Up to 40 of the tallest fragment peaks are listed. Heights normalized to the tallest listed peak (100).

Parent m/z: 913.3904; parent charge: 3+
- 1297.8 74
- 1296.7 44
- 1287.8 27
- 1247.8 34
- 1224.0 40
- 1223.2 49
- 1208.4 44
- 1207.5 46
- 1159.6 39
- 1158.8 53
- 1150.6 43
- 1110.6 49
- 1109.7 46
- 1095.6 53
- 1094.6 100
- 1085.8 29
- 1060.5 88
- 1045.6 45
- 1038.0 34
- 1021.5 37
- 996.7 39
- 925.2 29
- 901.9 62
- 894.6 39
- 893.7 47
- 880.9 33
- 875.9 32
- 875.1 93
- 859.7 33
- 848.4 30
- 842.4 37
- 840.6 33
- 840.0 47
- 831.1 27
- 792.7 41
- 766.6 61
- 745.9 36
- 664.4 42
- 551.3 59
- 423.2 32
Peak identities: 423.2: y3; 551.3: y4; 664.4: y5; 893.7: y7; 1021.5: y8; 1150.6: y9; 1297.8: y10; 766.6: y12++; 840.0: y13++; 1060.5: b9; 1207.5: b10; 859.7: b14++; 1038.0: b17++; 1094.6: b18++; 1158.8: b19++; 1223.2: b20++; 1296.7: b21++; 831.1: y13-H2O++; 745.9: b13-H3PO4++; 925.2: b16-H3PO4++; 1045.6: b18-H3PO4++; 1247.8: b21-H3PO4++; 1287.8: b21-H2O++; 1085.8: b18-H2O++ or b18-NH3++; 1109.7: b19-H3PO4++ or b10-H3PO4; 880.9: precursor-H3PO4+++
Matches:
* RIEGGS[Phospho]S[Phospho]NVFSM[Oxidation]FEQTQIQEFK: 75%
* RIEGGS[Phospho]SNVFS[Phospho]M[Oxidation]FEQTQIQEFK: 15%
* RIEGGSS[Phospho]NVFS[Phospho]M[Oxidation]FEQTQIQEFK: 10%
Localization is not certain.
Observed mass: 2737.149 Da

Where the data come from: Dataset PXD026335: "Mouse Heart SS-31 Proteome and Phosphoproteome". Species sampled: Mus musculus. Proteins were digested with trypsin. The fragments were produced by CID. MS2 resolution: low (0.5 m/z tolerance).